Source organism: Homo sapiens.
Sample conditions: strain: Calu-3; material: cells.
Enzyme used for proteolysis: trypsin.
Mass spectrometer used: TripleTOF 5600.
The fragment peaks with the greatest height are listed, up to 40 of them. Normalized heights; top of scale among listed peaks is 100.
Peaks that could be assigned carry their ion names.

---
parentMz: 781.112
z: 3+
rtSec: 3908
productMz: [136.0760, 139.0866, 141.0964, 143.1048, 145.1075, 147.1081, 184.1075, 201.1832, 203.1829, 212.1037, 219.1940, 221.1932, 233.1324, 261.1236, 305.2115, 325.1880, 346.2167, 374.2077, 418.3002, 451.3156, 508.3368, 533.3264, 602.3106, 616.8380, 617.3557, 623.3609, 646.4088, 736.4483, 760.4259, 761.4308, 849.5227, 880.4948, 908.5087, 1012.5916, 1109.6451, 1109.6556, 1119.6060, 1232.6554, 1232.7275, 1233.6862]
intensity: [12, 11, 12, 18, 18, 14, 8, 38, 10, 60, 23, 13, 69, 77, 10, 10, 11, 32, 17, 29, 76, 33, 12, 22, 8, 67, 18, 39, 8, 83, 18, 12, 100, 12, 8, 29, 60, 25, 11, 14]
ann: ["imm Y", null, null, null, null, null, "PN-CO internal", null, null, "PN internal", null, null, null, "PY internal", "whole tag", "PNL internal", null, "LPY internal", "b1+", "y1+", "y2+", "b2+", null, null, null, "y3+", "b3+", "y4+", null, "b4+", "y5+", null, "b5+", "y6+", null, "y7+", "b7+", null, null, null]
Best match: (itraq8)-LDLDFPNLPYLLDGK(itraq8) (prob. 99%)
PTMs: an iTRAQ 8-plex tag on the N-terminus and an iTRAQ 8-plex tag on K15
Chemical formula: C96[13C]14H173N23[15N]2O30
Explained intensity: 69%
Bond coverage: 13 of 14
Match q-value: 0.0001
Organism: Homo sapiens
Residues the ladder does not order: P6-N7